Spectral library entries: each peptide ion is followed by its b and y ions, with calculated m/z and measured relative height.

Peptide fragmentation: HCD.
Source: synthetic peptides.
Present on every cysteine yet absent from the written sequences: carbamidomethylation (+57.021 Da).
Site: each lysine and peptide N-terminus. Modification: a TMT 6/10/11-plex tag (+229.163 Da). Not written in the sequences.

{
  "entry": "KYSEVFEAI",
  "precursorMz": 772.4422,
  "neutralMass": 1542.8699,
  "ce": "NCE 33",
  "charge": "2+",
  "ms2": [[671.376, 100.0, "b7^2"], [706.895, 48.0, "b8^2"], [606.855, 38.0, "b6^2"], [533.321, 36.0, "b5^2"], [483.787, 28.0, "b4^2"], [1065.635, 7.0, "b5"], [966.566, 6.0, "b4"], [203.139, 5.0, "y2"], [132.102, 3.0, "y1"], [1212.703, 3.0, "b6"], [1341.745, 3.0, "b7"], [587.428, 2.0, "b1"], [750.491, 1.0, "b2"]]
}

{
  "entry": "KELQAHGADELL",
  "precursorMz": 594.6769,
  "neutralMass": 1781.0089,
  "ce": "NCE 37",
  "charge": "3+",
  "ms2": [[514.829, 100.0, "b5^2"], [479.310, 71.6, "b4^2"], [704.901, 35.8, "b9^2"], [583.358, 21.0, "b6^2"], [611.869, 17.9, "b7^2"], [415.281, 14.7, "b3^2"], [358.739, 12.6, "b2^2"], [957.613, 9.5, "b4"], [647.388, 8.4, "b8^2"], [769.422, 8.4, "b10^2"], [132.102, 7.4, "y1"], [245.186, 7.4, "y2"], [1028.651, 7.4, "b5"], [716.471, 4.2, "b2"], [829.555, 4.2, "b3"], [374.229, 3.2, "y3"], [587.428, 3.2, "b1"], [294.218, 2.1, "b1^2"]]
}

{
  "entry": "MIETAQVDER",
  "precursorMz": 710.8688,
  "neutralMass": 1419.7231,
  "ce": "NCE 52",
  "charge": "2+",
  "ms2": [[175.119, 100.0, "y1"], [304.162, 100.0, "y2"], [361.211, 82.0, "b1"], [603.337, 44.0, "b3"], [474.295, 34.0, "b2"], [704.385, 18.0, "b4"], [775.422, 4.0, "b5"], [419.188, 3.0, "y3"], [717.353, 2.0, "y6"], [518.257, 1.0, "y4"], [818.400, 1.0, "y7"]]
}

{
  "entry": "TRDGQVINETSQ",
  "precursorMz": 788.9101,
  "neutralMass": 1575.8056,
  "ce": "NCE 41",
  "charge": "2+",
  "ms2": [[557.314, 100.0, "b8^2"], [886.494, 60.6, "b6"], [147.076, 59.6, "y1"], [621.836, 53.5, "b9^2"], [787.426, 51.5, "b5"], [443.751, 50.5, "b6^2"], [234.108, 45.5, "y2"], [500.293, 41.4, "b7^2"], [1113.621, 33.3, "b8"], [999.578, 27.3, "b7"], [602.346, 23.2, "b3"], [659.367, 19.2, "b4"], [1242.664, 14.1, "b9"], [672.359, 13.1, "b10^2"], [487.319, 11.1, "b2"], [715.875, 9.1, "b11^2"], [331.218, 5.1, "b1"], [335.156, 4.0, "y3"], [1343.712, 3.0, "b10"]]
}

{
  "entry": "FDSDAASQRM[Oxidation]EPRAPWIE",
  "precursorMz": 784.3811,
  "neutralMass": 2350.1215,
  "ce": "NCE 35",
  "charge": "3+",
  "ms2": [[694.325, 100.0, "b4"], [868.468, 82.4, "y7"], [492.266, 41.2, "b2"], [765.362, 29.4, "b5"], [836.399, 23.5, "b6"], [261.145, 17.7, "y2"], [544.277, 17.7, "y4"], [604.299, 17.7, "b9^2"], [742.338, 17.7, "b11^2"], [829.409, 17.7, "y14^2"], [377.239, 11.8, "b1"], [923.431, 11.8, "b7"], [148.060, 5.9, "y1"], [579.298, 5.9, "b3"], [997.510, 5.9, "y8"], [1051.489, 5.9, "b8"]]
}

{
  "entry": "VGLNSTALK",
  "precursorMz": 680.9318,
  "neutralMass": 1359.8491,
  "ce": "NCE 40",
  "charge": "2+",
  "ms2": [[376.276, 100.0, "y1"], [329.239, 93.0, "b1"], [386.260, 77.0, "b2"], [748.477, 60.0, "y5"], [872.504, 59.0, "b7"], [613.387, 58.0, "b4"], [489.360, 51.0, "y2"], [499.344, 46.0, "b3"], [1032.625, 43.0, "y8"], [560.397, 42.0, "y3"], [801.467, 40.0, "b6"], [862.520, 36.0, "y6"], [661.445, 29.0, "y4"], [985.588, 26.0, "b8"], [700.419, 23.0, "b5"], [975.604, 18.0, "y7"]]
}

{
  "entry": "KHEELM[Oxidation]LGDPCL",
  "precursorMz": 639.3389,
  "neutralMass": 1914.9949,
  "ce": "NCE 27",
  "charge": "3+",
  "ms2": [[764.416, 100.0, "b9^2"], [389.185, 30.2, "y3"], [621.849, 10.4, "b6^2"], [292.133, 8.3, "y2"], [706.902, 8.3, "b8^2"], [678.391, 6.2, "b7^2"], [548.332, 5.2, "b5^2"], [812.942, 3.1, "b10^2"], [892.957, 3.1, "b11^2"], [132.102, 2.1, "y1"], [491.790, 2.1, "b4^2"], [504.212, 1.0, "y4"]]
}

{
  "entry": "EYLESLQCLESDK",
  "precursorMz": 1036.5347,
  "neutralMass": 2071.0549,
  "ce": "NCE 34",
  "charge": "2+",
  "ms2": [[376.276, 100.0, "y1"], [359.213, 50.0, "b1"], [764.403, 44.0, "b4"], [522.276, 42.0, "b2"], [578.335, 36.0, "y3"], [635.360, 32.0, "b3"], [851.435, 28.0, "b5"], [707.377, 19.0, "y4"], [980.492, 19.0, "y6"], [1092.578, 18.0, "b7"], [1308.667, 16.0, "y9"], [964.519, 15.0, "b6"], [1108.551, 15.0, "y7"], [820.461, 13.0, "y5"], [491.303, 12.0, "y2"], [1221.635, 8.0, "y8"], [1437.709, 8.0, "y10"], [1252.608, 7.0, "b8"], [1494.735, 6.0, "b10"], [1696.794, 6.0, "b12"], [1365.692, 4.0, "b9"], [1550.793, 4.0, "y11"], [1713.857, 3.0, "y12"]]
}

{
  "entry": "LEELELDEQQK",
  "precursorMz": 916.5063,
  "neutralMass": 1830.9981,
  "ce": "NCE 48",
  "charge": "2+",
  "ms2": [[601.339, 100.0, "b3"], [472.297, 93.0, "b2"], [343.254, 72.0, "b1"], [376.276, 38.0, "y1"], [843.466, 34.0, "b5"], [714.424, 33.0, "b4"], [1071.577, 16.0, "b7"], [504.334, 14.0, "y2"], [632.393, 6.0, "y3"], [761.435, 5.0, "y4"], [956.550, 4.0, "b6"]]
}

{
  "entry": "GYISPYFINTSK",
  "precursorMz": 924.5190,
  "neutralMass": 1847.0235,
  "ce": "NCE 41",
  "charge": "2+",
  "ms2": [[450.255, 100.0, "b2"], [287.192, 53.0, "b1"], [650.371, 46.0, "b4"], [563.339, 42.0, "b3"], [376.276, 32.0, "y1"], [564.355, 26.0, "y3"], [678.398, 25.0, "y4"], [463.308, 21.0, "y2"], [910.487, 16.0, "b6"], [1057.556, 13.0, "b7"], [791.482, 12.0, "y5"], [1198.667, 8.0, "y8"], [938.551, 7.0, "y6"], [1285.699, 5.0, "y9"], [747.424, 3.0, "b5"], [1101.614, 3.0, "y7"], [1170.640, 3.0, "b8"], [1284.683, 2.0, "b9"]]
}

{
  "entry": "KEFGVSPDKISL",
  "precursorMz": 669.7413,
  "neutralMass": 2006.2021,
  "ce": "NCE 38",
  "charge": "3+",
  "ms2": [[553.834, 100.0, "b6^2"], [460.784, 95.0, "b4^2"], [510.318, 87.0, "b5^2"], [659.874, 79.0, "b8^2"], [358.739, 71.0, "b2^2"], [689.476, 48.0, "y4"], [901.556, 44.0, "y6"], [432.273, 36.0, "b3^2"], [988.588, 26.0, "y7"], [451.281, 16.0, "y6^2"], [294.218, 14.0, "b1^2"], [920.561, 13.0, "b4"], [1106.661, 13.0, "b6"], [1019.629, 12.0, "b5"], [219.134, 10.0, "y2"], [804.503, 9.0, "y5"], [1144.677, 9.0, "y9"], [716.471, 8.0, "b2"], [345.242, 7.0, "y4^2"], [494.797, 5.0, "y7^2"], [587.428, 5.0, "b1"], [838.503, 5.0, "b9^2"], [863.539, 5.0, "b3"], [1291.746, 5.0, "y10"], [132.102, 3.0, "y1"], [1087.656, 3.0, "y8"], [1318.741, 3.0, "b8"], [544.332, 2.0, "y8^2"], [602.361, 2.0, "b7^2"], [1420.788, 2.0, "y11"], [646.377, 1.0, "y10^2"], [895.045, 1.0, "b10^2"]]
}

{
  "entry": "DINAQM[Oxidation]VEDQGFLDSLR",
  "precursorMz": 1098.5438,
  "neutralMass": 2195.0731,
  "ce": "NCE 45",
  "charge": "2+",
  "ms2": [[345.197, 100.0, "b1"], [375.235, 59.0, "y3"], [175.119, 43.0, "y1"], [572.324, 42.0, "b3"], [458.281, 19.0, "b2"], [643.361, 19.0, "b4"], [771.420, 19.0, "b5"], [935.495, 17.0, "y8"], [918.455, 9.0, "b6"], [288.203, 8.0, "y2"], [490.262, 4.0, "y4"], [807.436, 4.0, "y7"], [1050.521, 4.0, "y9"], [603.346, 3.0, "y5"], [1179.564, 3.0, "y10"], [750.414, 2.0, "y6"]]
}

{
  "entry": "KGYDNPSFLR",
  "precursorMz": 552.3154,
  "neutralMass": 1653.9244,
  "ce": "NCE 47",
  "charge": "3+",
  "ms2": [[461.774, 100.0, "b4^2"], [175.119, 66.0, "y1"], [518.795, 61.0, "b5^2"], [733.399, 33.0, "y6"], [619.356, 21.0, "y5"], [404.260, 12.0, "b3^2"], [567.321, 9.0, "b6^2"], [288.203, 8.0, "y2"], [322.728, 7.0, "b2^2"], [522.303, 7.0, "y4"], [435.271, 6.0, "y3"], [1036.583, 6.0, "b5"], [294.218, 5.0, "b1^2"], [610.837, 4.0, "b7^2"], [922.540, 4.0, "b4"], [587.428, 3.0, "b1"], [644.450, 3.0, "b2"], [1068.511, 3.0, "y9"], [848.426, 2.0, "y7"]]
}

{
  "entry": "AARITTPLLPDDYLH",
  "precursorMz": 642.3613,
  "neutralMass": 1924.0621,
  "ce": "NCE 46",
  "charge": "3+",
  "ms2": [[156.077, 100.0, "y1"], [527.335, 32.0, "b8^2"], [583.877, 13.0, "b9^2"], [1053.662, 11.0, "b8"], [269.161, 7.0, "y2"], [264.676, 6.0, "b3^2"], [422.266, 6.0, "b6^2"], [470.793, 6.0, "b7^2"], [528.346, 6.0, "b3"], [747.430, 6.0, "b12^2"], [372.244, 4.0, "b2"], [1166.746, 4.0, "b9"], [301.207, 3.0, "b1"], [843.525, 3.0, "b6"], [371.742, 2.0, "b5^2"], [689.916, 2.0, "b11^2"], [1493.853, 2.0, "b12"], [742.477, 1.0, "b5"], [1378.826, 1.0, "b11"]]
}